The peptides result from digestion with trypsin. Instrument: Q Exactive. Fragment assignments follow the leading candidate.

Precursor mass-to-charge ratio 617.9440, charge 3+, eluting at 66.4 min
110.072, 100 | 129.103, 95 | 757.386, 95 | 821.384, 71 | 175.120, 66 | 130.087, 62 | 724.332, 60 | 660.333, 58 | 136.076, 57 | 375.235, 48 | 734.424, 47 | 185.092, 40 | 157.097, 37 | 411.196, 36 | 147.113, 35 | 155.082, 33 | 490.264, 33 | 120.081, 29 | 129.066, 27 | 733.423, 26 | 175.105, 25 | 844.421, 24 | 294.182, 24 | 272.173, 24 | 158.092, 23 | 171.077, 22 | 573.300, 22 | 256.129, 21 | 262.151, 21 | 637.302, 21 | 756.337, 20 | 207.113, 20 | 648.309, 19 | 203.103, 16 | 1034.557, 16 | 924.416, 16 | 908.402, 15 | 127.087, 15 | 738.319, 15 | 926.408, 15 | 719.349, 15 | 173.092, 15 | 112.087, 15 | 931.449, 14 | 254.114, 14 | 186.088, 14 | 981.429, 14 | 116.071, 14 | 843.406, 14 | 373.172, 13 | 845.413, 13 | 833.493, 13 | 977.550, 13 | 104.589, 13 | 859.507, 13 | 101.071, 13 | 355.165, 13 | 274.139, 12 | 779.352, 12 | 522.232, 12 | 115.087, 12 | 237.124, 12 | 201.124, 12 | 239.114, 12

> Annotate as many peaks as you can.
y1 +R (175.120), y2 +S (262.151), y3 +I (375.235), y4 +D (490.264), y5 +M(ox) (637.302), y6 +S (724.332), y7 +P (821.384), y7++ (411.196), b2 +GP (155.082), b5 +EHT (522.232), b7 +YA (756.337), y1-NH3 (158.092), y4-NH3++ (237.124), y5-CH4SO (573.300), y6-CH4SO (660.333), y7-CH4SO (757.386), y8-CH4SO (844.421), y9-CH4SO (931.449), b7-H2O (738.319), b9-H2O (926.408), a2 (127.087), a3 (256.129), internal-TSSP (373.172), imm(H) (110.072), imm(R-NH3) (112.087), imm(Y) (136.076)

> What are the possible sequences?
GPEHTYATSSPSM(ox)DISR
Estimated confidence: secure
Next best: none found